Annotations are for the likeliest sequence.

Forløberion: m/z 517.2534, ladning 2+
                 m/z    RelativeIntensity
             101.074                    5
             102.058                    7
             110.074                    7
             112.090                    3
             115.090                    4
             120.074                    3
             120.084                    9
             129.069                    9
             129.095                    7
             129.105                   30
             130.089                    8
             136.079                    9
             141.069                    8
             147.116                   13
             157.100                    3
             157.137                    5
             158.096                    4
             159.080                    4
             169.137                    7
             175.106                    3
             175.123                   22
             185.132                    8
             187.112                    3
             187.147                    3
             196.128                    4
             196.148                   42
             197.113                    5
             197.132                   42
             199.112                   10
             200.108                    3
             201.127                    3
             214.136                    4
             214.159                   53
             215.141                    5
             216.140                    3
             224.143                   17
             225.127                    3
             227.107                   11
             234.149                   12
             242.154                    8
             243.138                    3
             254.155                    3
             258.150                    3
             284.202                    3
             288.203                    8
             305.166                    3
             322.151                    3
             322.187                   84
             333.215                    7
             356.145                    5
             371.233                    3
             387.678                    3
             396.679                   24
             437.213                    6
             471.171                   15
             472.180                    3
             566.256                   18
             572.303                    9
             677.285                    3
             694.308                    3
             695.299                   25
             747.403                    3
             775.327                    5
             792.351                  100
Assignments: y2 +FR 322.187, y3 +D 437.213, y4 +E 566.256, y5 +E 695.299, y6 +P 792.351, y6^2 396.679, y5-H2O 677.285, y6-NH3 775.327, y6-H2O^2 387.678, b6-H2O 694.308, PEE internal 356.145, PEED internal 471.171
Ranked matches:
  QLPEEDFR: 99%
Modifications: none | Elemental formula: C45H68N12O16 | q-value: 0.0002 | Source protein: RNA-binding protein 12B (RBM12B, Q8IXT5) | Protein positions: 645-652 | Organism: Homo sapiens | Order not fixed by the main ion series: Q1-L2, F7-R8

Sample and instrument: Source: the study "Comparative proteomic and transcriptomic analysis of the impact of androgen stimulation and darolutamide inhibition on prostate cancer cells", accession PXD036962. Sample source (organism): Homo sapiens. Sample conditions: strain: VCaP; material: prostate cancer cell line. Enzyme: trypsin. The instrument in this experiment was Q Exactive Plus; ions were fragmented by HCD.